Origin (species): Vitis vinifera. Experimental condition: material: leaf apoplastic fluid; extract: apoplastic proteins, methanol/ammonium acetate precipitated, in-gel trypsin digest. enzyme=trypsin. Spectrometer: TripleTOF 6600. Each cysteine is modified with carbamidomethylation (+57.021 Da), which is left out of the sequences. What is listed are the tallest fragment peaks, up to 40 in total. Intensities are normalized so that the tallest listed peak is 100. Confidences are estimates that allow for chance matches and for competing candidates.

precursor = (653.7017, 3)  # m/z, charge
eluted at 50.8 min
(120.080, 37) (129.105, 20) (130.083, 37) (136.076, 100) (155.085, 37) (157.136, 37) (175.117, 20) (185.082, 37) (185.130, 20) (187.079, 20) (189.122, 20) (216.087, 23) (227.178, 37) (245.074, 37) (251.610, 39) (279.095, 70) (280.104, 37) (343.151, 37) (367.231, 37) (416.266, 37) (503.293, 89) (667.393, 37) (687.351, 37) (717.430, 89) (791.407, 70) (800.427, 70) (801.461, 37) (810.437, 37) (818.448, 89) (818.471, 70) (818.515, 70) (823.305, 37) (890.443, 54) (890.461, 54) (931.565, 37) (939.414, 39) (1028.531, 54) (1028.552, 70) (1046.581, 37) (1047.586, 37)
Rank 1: M[Oxidation]SKPVQLLDITTLSQLR
Confidence in the match: 98%
Could also be: none
Mods: oxidation on M1 | Formula: C85H151N23O27S | Calculated mass: 1958.0870 Da | Explained intensity: 34% | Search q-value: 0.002 | Order not fixed by the main ion series: M1-Q6, T12-L13, Q15-L16
Fragment ions:
(120.080, 37)(?) (129.105, 20)(?) (130.083, 37)(?) (136.076, 100)(?) (155.085, 37)(?) (157.136, 37)(?) (175.117, 20)(y1) (185.082, 37)(?) (185.130, 20)(?) (187.079, 20)(?) (189.122, 20)(?) (216.087, 23)(?) (227.178, 37)(?) (245.074, 37)(?) (251.610, 39)(?) (279.095, 70)(?) (280.104, 37)(?) (343.151, 37)(?) (367.231, 37)(?) (416.266, 37)(y3) (503.293, 89)(y4) (667.393, 37)(?) (687.351, 37)(b6) (717.430, 89)(y6) (791.407, 70)(?) (800.427, 70)(b7) (801.461, 37)(y7-NH3) (810.437, 37)(?) (818.448, 89)(?) (818.471, 70)(y7) (818.515, 70)(?) (823.305, 37)(?) (890.443, 54)(?) (890.461, 54)(?) (931.565, 37)(y8) (939.414, 39)(?) (1028.531, 54)(?) (1028.552, 70)(b9) (1046.581, 37)(y9) (1047.586, 37)(y9 iso1)